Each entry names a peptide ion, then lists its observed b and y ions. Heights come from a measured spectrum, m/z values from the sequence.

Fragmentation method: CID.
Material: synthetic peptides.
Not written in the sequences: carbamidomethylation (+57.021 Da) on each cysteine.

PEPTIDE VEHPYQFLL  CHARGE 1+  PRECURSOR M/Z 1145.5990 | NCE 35
m/z: 366.18 | int: 5 | annotation: b3
m/z: 392.25 | int: 2 | annotation: y3
m/z: 463.23 | int: 1 | annotation: b4
m/z: 520.31 | int: 2 | annotation: y4
m/z: 626.29 | int: 9 | annotation: b5
m/z: 683.38 | int: 4 | annotation: y5
m/z: 754.35 | int: 29 | annotation: b6
m/z: 780.43 | int: 54 | annotation: y6
m/z: 901.42 | int: 67 | annotation: b7
m/z: 917.49 | int: 26 | annotation: y7
m/z: 1014.50 | int: 100 | annotation: b8
m/z: 1046.53 | int: 1 | annotation: y8

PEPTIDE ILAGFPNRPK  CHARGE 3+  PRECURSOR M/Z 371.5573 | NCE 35
m/z: 147.11 | int: 1 | annotation: y1
m/z: 200.64 | int: 11 | annotation: y3++
m/z: 227.18 | int: 74 | annotation: b2
m/z: 244.17 | int: 1 | annotation: y2
m/z: 257.66 | int: 1 | annotation: y4++
m/z: 298.21 | int: 5 | annotation: b3
m/z: 306.18 | int: 1 | annotation: y5++
m/z: 355.23 | int: 1 | annotation: b4
m/z: 400.27 | int: 1 | annotation: y3
m/z: 435.25 | int: 1 | annotation: b8++
m/z: 500.29 | int: 100 | annotation: y9++
m/z: 514.31 | int: 1 | annotation: y4
m/z: 599.36 | int: 1 | annotation: b6
m/z: 611.36 | int: 9 | annotation: y5
m/z: 713.40 | int: 1 | annotation: b7
m/z: 758.43 | int: 1 | annotation: y6
m/z: 815.45 | int: 1 | annotation: y7
m/z: 869.50 | int: 1 | annotation: b8
m/z: 886.49 | int: 1 | annotation: y8

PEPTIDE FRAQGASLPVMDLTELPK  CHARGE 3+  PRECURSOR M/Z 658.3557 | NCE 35
m/z: 244.17 | int: 13 | annotation: y2
m/z: 252.14 | int: 1 | annotation: b4++
m/z: 294.17 | int: 1 | annotation: y5++
m/z: 304.18 | int: 1 | annotation: b2
m/z: 316.17 | int: 1 | annotation: b6++
m/z: 350.72 | int: 2 | annotation: y6++
m/z: 357.25 | int: 12 | annotation: y3
m/z: 359.69 | int: 2 | annotation: b7++
m/z: 375.21 | int: 1 | annotation: b3
m/z: 408.23 | int: 3 | annotation: y7++
m/z: 416.23 | int: 24 | annotation: b8++
m/z: 464.75 | int: 10 | annotation: b9++
m/z: 473.75 | int: 7 | annotation: y8++
m/z: 486.29 | int: 20 | annotation: y4
m/z: 503.27 | int: 3 | annotation: b4
m/z: 514.29 | int: 15 | annotation: b10++
m/z: 523.28 | int: 4 | annotation: y9++
m/z: 560.29 | int: 2 | annotation: b5
m/z: 571.81 | int: 100 | annotation: y10++
m/z: 579.81 | int: 23 | annotation: b11++
m/z: 587.34 | int: 22 | annotation: y5
m/z: 628.35 | int: 9 | annotation: y11++
m/z: 631.33 | int: 8 | annotation: b6
m/z: 637.32 | int: 19 | annotation: b12++
m/z: 693.86 | int: 21 | annotation: b13++
m/z: 700.42 | int: 14 | annotation: y6
m/z: 707.39 | int: 1 | annotation: y13++
m/z: 718.36 | int: 11 | annotation: b7
m/z: 735.90 | int: 9 | annotation: y14++
m/z: 744.39 | int: 24 | annotation: b14++
m/z: 799.93 | int: 17 | annotation: y15++
m/z: 808.91 | int: 27 | annotation: b15++
m/z: 815.45 | int: 27 | annotation: y7
m/z: 831.45 | int: 77 | annotation: b8
m/z: 835.45 | int: 1 | annotation: y16++
m/z: 865.45 | int: 30 | annotation: b16++
m/z: 913.98 | int: 6 | annotation: b17++
m/z: 928.50 | int: 2 | annotation: b9
m/z: 946.49 | int: 21 | annotation: y8
m/z: 1027.57 | int: 6 | annotation: b10
m/z: 1045.56 | int: 6 | annotation: y9
m/z: 1142.61 | int: 41 | annotation: y10
m/z: 1158.61 | int: 1 | annotation: b11
m/z: 1255.70 | int: 1 | annotation: y11
m/z: 1386.72 | int: 1 | annotation: b13

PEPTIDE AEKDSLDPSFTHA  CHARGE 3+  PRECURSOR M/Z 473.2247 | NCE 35
m/z: 201.09 | int: 5 | annotation: b2
m/z: 222.61 | int: 1 | annotation: b4++
m/z: 227.11 | int: 3 | annotation: y2
m/z: 238.12 | int: 1 | annotation: y4++
m/z: 266.12 | int: 1 | annotation: b5++
m/z: 281.63 | int: 1 | annotation: y5++
m/z: 322.67 | int: 1 | annotation: b6++
m/z: 328.16 | int: 1 | annotation: y3
m/z: 329.18 | int: 1 | annotation: b3
m/z: 330.16 | int: 61 | annotation: y6++
m/z: 380.18 | int: 35 | annotation: b7++
m/z: 387.67 | int: 12 | annotation: y7++
m/z: 428.71 | int: 100 | annotation: b8++
m/z: 444.21 | int: 5 | annotation: b4
m/z: 444.22 | int: 5 | annotation: y8++
m/z: 475.23 | int: 1 | annotation: y4
m/z: 531.24 | int: 1 | annotation: b5
m/z: 545.25 | int: 2 | annotation: y10++
m/z: 562.26 | int: 5 | annotation: y5
m/z: 596.28 | int: 1 | annotation: b11++
m/z: 609.29 | int: 9 | annotation: y11++
m/z: 644.33 | int: 7 | annotation: b6
m/z: 659.31 | int: 16 | annotation: y6
m/z: 664.81 | int: 2 | annotation: b12++
m/z: 673.81 | int: 1 | annotation: y12++
m/z: 759.35 | int: 26 | annotation: b7
m/z: 774.34 | int: 2 | annotation: y7
m/z: 856.40 | int: 3 | annotation: b8
m/z: 943.44 | int: 1 | annotation: b9

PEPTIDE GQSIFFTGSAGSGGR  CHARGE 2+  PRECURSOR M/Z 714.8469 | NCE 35
m/z: 232.14 | int: 1 | annotation: y2
m/z: 273.12 | int: 7 | annotation: b3
m/z: 289.16 | int: 8 | annotation: y3
m/z: 296.15 | int: 1 | annotation: y7++
m/z: 375.18 | int: 1 | annotation: y9++
m/z: 376.19 | int: 12 | annotation: y4
m/z: 386.20 | int: 8 | annotation: b4
m/z: 433.22 | int: 30 | annotation: y5
m/z: 448.71 | int: 1 | annotation: y10++
m/z: 504.25 | int: 22 | annotation: y6
m/z: 522.25 | int: 2 | annotation: y11++
m/z: 533.27 | int: 10 | annotation: b5
m/z: 578.79 | int: 7 | annotation: y12++
m/z: 591.28 | int: 21 | annotation: y7
m/z: 622.31 | int: 13 | annotation: y13++
m/z: 648.31 | int: 59 | annotation: y8
m/z: 680.34 | int: 14 | annotation: b6
m/z: 686.34 | int: 6 | annotation: y14++
m/z: 749.35 | int: 65 | annotation: y9
m/z: 781.39 | int: 16 | annotation: b7
m/z: 838.41 | int: 5 | annotation: b8
m/z: 896.42 | int: 86 | annotation: y10
m/z: 925.44 | int: 6 | annotation: b9
m/z: 996.48 | int: 12 | annotation: b10
m/z: 1043.49 | int: 100 | annotation: y11
m/z: 1053.50 | int: 6 | annotation: b11
m/z: 1140.53 | int: 6 | annotation: b12
m/z: 1156.57 | int: 15 | annotation: y12
m/z: 1197.55 | int: 2 | annotation: b13
m/z: 1243.61 | int: 18 | annotation: y13
m/z: 1254.57 | int: 2 | annotation: b14